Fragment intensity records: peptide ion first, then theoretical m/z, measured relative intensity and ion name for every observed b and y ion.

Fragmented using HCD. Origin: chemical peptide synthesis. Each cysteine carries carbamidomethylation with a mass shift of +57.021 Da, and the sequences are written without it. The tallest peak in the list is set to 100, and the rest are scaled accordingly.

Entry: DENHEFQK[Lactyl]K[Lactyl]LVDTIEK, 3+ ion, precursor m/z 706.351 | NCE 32
147.113;39 (y1)
245.077;25 (b2)
276.155;43 (y2)
352.695;1 (y6²⁺)
389.239;4 (y3)
409.237;7 (y7²⁺)
490.287;36 (y4)
496.179;16 (b4)
550.736;27 (b8²⁺)
605.314;60 (y5)
609.353;22 (y9²⁺)
625.221;29 (b5)
650.794;7 (b9²⁺)
673.382;2 (y10²⁺)
704.383;69 (y6)
772.290;24 (b6)
817.467;100 (y7)
900.348;42 (b7)
1001.510;7 (y15²⁺)
1017.583;49 (y8)
1100.464;43 (b8)
1217.699;2 (y9)
1300.580;15 (b9)
1413.664;4 (b10)

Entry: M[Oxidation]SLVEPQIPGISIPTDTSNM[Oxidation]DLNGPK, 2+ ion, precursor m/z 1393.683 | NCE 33
235.075;73 (b2)
301.187;14 (y3)
348.159;89 (b3)
415.230;14 (y4)
447.227;30 (b4)
528.314;23 (y5)
576.270;36 (b5)
643.341;14 (y6)
801.381;13 (b7)
914.465;22 (b8)
1092.499;22 (y10)
1405.626;100 (y13)
1605.742;22 (y15)
1872.901;37 (y18)

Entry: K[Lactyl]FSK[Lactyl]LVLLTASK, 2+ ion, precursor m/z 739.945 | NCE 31
147.113;33 (y1)
234.145;34 (y2)
305.182;38 (y3)
348.192;69 (b2)
406.230;57 (y4)
424.250;35 (b6²⁺)
435.224;60 (b3)
519.314;38 (y5)
522.837;1 (y9²⁺)
537.334;1 (b8²⁺)
623.376;1 (b10²⁺)
632.398;52 (y6)
635.340;11 (b4)
731.466;50 (y7)
748.424;14 (b5)
844.550;47 (y8)
847.492;2 (b6)
960.576;9 (b7)
1044.666;19 (y9)
1073.661;2 (b8)
1131.698;100 (y10)
1278.767;16 (y11)

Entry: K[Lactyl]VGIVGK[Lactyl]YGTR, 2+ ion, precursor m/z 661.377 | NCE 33
175.119;5 (y1)
276.167;1 (y2)
300.192;16 (b2)
333.188;4 (y3)
357.213;26 (b3)
426.732;1 (y7²⁺)
470.297;5 (b4)
496.251;6 (y4)
569.366;1 (b5)
696.367;2 (y5)
753.389;34 (y6)
852.457;44 (y7)
965.541;8 (y8)
1022.563;100 (y9)
1121.631;13 (y10)

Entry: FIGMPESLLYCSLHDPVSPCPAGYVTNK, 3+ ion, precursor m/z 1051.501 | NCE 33
147.113;15 (y1)
181.605;25 (y3²⁺)
261.156;30 (y2)
261.160;30 (b2)
318.181;100 (b3)
362.203;15 (y3)
461.272;10 (y4)
681.357;6 (y6)
849.446;22 (y8)
1106.530;17 (y10)
1193.562;15 (y11)
1352.641;20 (y24²⁺)
1389.683;23 (y13)
1446.672;6 (y26²⁺)
1446.674;6 (b26²⁺)

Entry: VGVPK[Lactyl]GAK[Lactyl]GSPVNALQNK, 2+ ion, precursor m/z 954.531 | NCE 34
147.113;13 (y1)
157.097;7 (b2)
256.166;6 (b3)
261.156;32 (y2)
389.214;22 (y3)
502.298;25 (y4)
573.336;13 (y5)
687.378;29 (y6)
778.426;7 (y14²⁺)
826.952;100 (y15²⁺)
876.486;6 (y16²⁺)
881.509;9 (b8)
883.500;48 (y8)
970.532;15 (y9)
1027.553;58 (y10)
1227.669;22 (y11)
1298.706;7 (y12)
1355.728;64 (y13)
1555.844;11 (y14)
1652.897;15 (y15)

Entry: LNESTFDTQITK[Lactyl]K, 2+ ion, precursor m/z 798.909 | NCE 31
147.113;30 (y1)
228.134;100 (b2)
347.229;35 (y2)
357.177;41 (b3)
444.209;6 (b4)
448.277;59 (y3)
526.785;1 (y8²⁺)
545.257;2 (b5)
561.361;22 (y4)
577.309;1 (y9²⁺)
689.419;11 (y5)
692.325;4 (b6)
742.367;2 (y12²⁺)
790.467;34 (y6)
807.352;1 (b7)
905.494;43 (y7)
1036.458;3 (b9)
1052.562;44 (y8)
1153.610;37 (y9)
1240.642;36 (y10)
1369.685;27 (y11)
1450.706;2 (b12)
1483.728;1 (y12)

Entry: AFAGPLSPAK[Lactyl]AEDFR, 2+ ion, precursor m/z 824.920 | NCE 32
175.119;19 (y1)
219.113;24 (b2)
290.150;7 (b3)
322.187;40 (y2)
347.171;4 (b4)
437.214;7 (y3)
444.224;2 (b5)
503.254;1 (y8²⁺)
546.770;4 (y9²⁺)
557.308;6 (b6)
566.257;6 (y4)
603.312;2 (y10²⁺)
606.817;1 (b12²⁺)
637.294;15 (y5)
644.340;5 (b7)
651.838;11 (y11²⁺)
680.349;1 (y12²⁺)
715.867;1 (y13²⁺)
789.402;1 (y14²⁺)
812.430;2 (b9)
837.410;7 (y6)
908.447;2 (y7)
1005.500;100 (y8)
1092.532;51 (y9)
1205.616;7 (y10)
1212.626;1 (b12)
1302.669;15 (y11)
1327.653;1 (b13)
1359.690;9 (y12)
1430.727;8 (y13)
1474.721;1 (b14)

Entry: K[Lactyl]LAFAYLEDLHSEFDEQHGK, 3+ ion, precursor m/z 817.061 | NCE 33
147.113;64 (y1)
204.134;21 (y2)
314.207;61 (b2)
341.193;48 (y3)
385.245;100 (b3)
598.294;18 (y5)
607.265;10 (y10²⁺)
713.321;12 (y6)
766.413;6 (b6)
842.384;10 (y14²⁺)
860.390;9 (y7)
989.432;11 (y8)
1076.464;41 (y9)
1213.523;23 (y10)
1326.607;12 (y11)
1441.634;9 (y12)

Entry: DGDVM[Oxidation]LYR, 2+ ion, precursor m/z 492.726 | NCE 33
173.056;40 (b2)
175.119;100 (y1)
288.083;75 (b3)
299.655;5 (y4²⁺)
338.182;45 (y2)
349.189;12 (y5²⁺)
387.151;6 (b4)
451.266;63 (y3)
534.186;4 (b5)
598.302;77 (y4)
697.370;32 (y5)
812.397;15 (y6)
869.419;4 (y7)